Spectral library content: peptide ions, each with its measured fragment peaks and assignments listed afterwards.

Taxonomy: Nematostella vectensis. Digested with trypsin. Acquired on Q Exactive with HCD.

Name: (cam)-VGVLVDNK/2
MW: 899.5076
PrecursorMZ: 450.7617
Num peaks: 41
70.066 8
72.081 15 immonium V
73.769 2
73.774 4
73.776 1
73.777 1
84.081 18 immonium K-NH3
86.097 17 immonium L/I
110.072 5
120.081 2
129.102 100 a1
130.086 1 y1-NH3
136.076 3
147.113 4 y1
169.097 7
175.119 2
185.165 3 VL-CO internal
186.123 6 a2
199.181 2
201.123 4
209.139 1
213.159 4 VL internal
214.118 32 b2
226.119 3
237.134 2
240.171 3
244.130 3 y2-NH3
244.165 1
261.156 16 y2
268.165 4
270.182 3 GVL internal
313.187 8 b3
359.157 2 y3-NH3
376.182 8 y3
426.272 2 b4
458.225 1 y4-NH3
475.252 11 y4
588.334 11 y5
672.370 2
687.402 6 y6
744.425 9 y7
P(correct): 90%